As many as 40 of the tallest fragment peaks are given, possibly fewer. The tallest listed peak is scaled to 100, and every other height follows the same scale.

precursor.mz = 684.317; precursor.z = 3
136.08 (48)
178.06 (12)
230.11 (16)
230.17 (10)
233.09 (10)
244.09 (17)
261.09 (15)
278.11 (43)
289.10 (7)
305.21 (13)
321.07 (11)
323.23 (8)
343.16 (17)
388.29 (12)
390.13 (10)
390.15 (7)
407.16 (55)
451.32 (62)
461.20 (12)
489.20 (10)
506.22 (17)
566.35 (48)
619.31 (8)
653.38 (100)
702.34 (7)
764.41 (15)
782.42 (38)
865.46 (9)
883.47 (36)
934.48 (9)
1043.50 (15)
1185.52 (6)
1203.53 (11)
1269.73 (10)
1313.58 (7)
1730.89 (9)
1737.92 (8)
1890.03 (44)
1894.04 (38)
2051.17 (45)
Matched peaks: y1 +K[TMTpro] at 451.32; y2 +D at 566.35; y3 +S at 653.38; y4 +E at 782.42; y5 +T at 883.47; y6 +C[Carbamidomethyl] at 1043.50; y7 +C[Carbamidomethyl] at 1203.53; b2 +YN at 278.11; b3 +E at 407.16; b4 +V at 506.22; b5 +L at 619.31; y4-H2O at 764.41; y5-H2O at 865.46; y7-H2O at 1185.52; y8-H2O at 1313.58; b2-NH3 at 261.09; b3-NH3 at 390.13; b4-NH3 at 489.20; b6-H2O at 702.34; int. TQ at 230.11; int. NE at 244.09; int. QC[Carbamidomethyl] at 289.10; int. C[Carbamidomethyl]C[Carbamidomethyl] at 321.07; int. NEV at 343.16; int. TQC[Carbamidomethyl] at 390.15; imm. Y at 136.08; tag ion at 305.21
Assignment: YNEVLTQC[Carbamidomethyl]C[Carbamidomethyl]TESDK[TMTpro] - firm
Mods: carbamidomethylation on C8, carbamidomethylation on C9 and a TMTpro tag on K14; Molecular formula: C78[13C]7H136N20[15N]2O32S2; Theoretical neutral mass: 2049.9308 Da; Explained intensity: 74%; Precursor neutral mass: 2049.929 Da

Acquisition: The analysed material came from Rattus norvegicus. Proteins were digested with trypsin. Acquired on Q Exactive HF.